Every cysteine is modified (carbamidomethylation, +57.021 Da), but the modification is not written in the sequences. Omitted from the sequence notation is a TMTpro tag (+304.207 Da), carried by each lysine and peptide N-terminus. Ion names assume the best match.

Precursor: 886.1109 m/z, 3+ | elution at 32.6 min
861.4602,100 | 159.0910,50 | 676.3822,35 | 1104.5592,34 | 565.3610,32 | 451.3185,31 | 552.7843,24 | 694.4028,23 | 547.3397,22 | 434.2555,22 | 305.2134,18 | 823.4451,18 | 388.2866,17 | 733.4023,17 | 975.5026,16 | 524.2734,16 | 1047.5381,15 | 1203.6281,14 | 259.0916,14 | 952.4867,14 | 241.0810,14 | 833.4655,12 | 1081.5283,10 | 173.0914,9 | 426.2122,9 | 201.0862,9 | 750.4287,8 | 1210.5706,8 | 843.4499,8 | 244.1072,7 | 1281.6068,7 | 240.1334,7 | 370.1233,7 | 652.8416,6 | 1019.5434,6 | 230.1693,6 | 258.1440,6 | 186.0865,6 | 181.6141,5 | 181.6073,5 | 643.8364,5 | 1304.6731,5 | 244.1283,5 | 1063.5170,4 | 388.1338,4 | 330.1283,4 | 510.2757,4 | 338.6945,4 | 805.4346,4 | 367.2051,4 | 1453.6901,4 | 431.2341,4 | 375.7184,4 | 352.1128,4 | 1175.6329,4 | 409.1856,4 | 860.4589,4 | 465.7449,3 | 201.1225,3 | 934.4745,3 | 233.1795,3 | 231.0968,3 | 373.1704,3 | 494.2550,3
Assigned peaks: 451.3185 y1+, 565.3610 y2+, 694.4028 y3+, 823.4451 y4+, 952.4867 y5+, 1081.5283 y6+, 1210.5706 y7+, 1281.6068 y8+, 1453.6901 y10+, 434.2555 b1+, 547.3397 b2+, 676.3822 b3+, 733.4023 b4+, 861.4602 b5+, 1047.5381 b6+, 1104.5592 b7+, 1203.6281 b8+, 1304.6731 b9+, 805.4346 y4-H2O+, 934.4745 y5-H2O+, 1063.5170 y6-H2O+, 843.4499 b5-H2O+, 833.4655 a5+, 1019.5434 a6+, 1175.6329 a8+, 173.0914 TA internal, 186.0865 GQ internal, 201.0862 AE internal, 201.1225 VT internal, 231.0968 EE-CO internal, 240.1334 GVT-H2O internal, 241.0810 EE-H2O internal, 244.1072 WG internal, 244.1283 TAA internal, 258.1440 GVT internal, 259.0916 EE internal, 330.1283 AEE internal, 370.1233 EEE-H2O internal, 373.1704 TAAE internal, 388.1338 EEE internal, 159.0910 imm W, 305.2134 whole tag
Best candidate: EIEGQWGVTAAEEEEENK
Posterior probability: 99%
Other possibilities: none found
Modifications: only the fixed ones; Intensity explained: 80%; Cleavages seen: 17 of 17; Protein match: Gamma-tubulin complex component 3 (TUBGCP3, Q96CW5); Location: 814-831; Organism: Homo sapiens; Measured neutral mass: 2655.311 Da

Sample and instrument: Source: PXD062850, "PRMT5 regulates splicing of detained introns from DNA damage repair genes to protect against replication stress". The sample was prepared from Homo sapiens. Experimental condition: material: Merkel cell carcinoma cells. The protease used was trypsin. Data were collected with HCD fragmentation on Orbitrap Eclipse.